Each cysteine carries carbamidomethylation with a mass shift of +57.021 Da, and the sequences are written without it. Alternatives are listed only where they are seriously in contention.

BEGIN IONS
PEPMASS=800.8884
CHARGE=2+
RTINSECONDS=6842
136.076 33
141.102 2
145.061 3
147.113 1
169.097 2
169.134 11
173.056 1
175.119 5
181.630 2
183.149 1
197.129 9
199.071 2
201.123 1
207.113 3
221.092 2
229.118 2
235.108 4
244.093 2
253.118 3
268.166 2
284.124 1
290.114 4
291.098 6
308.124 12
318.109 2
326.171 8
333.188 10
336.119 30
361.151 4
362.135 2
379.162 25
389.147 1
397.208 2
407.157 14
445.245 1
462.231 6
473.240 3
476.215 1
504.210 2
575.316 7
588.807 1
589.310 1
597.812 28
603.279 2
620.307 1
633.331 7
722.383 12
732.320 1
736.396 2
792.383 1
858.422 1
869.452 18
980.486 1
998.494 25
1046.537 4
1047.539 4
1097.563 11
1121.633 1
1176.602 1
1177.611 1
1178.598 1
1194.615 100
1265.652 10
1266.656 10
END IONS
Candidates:
1. N(deam)GYAPVEFFLEGTR: 0.98
Modified residues: deamidation on N1
Molecular formula: C74H105N17O23
Precursor error: +3.3 ppm
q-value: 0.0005
Interpreted peaks:
- y10, 1194.62
- immonium Y, 136.08
- b3, 336.12
- y10 2+, 597.81
- y8, 998.49
- a4, 379.16
- y7, 869.45
- b4, 407.16
- a3, 308.12
- y6, 722.38
- y9, 1097.56
- int PV-CO, 169.13
- y3, 333.19
- y11 isotope, 1266.66
- y11, 1265.65
- int PV, 197.13
- int PVE, 326.17
- y11 2+, 633.33
- y5, 575.32
- y4, 462.23
- y1, 175.12
- int YA, 235.11
- int PVEF, 473.24
- int YA-CO, 207.11
- a2, 145.06
- int APVE, 397.21
- int AP, 169.10
- b5, 504.21
- b3-H2O, 318.11
- b6, 603.28
- int VE, 229.12
- int APV, 268.17
- int AP-CO, 141.10
- int GY, 221.09
- b7, 732.32
- y8-H2O, 980.49
- a5, 476.22
- y10-H2O isotope, 1177.61
- y10-H2O, 1176.60
- y10-H2O 2+ isotope, 589.31
- int VE-CO, 201.12
- b4-H2O, 389.15
- int PVEFF, 620.31
- b2, 173.06
- y10-H2O 2+, 588.81

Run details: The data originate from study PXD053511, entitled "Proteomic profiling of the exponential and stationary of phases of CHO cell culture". Species: Cricetulus griseus. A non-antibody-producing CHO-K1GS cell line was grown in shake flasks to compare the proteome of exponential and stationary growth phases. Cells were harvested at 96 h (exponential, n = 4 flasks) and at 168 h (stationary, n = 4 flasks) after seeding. Experimental condition: strain: CHO-K1GS (non-antibody producing); material: cell pellet; medium: CD FortiCHO with 4 mM L-glutamine; treatment: cycloheximide before harvest; dose: 100 µg/ml for 5 min; time: 96 h (exponential phase). Proteolysis: trypsin. Spectra were recorded on Orbitrap Eclipse using HCD fragmentation.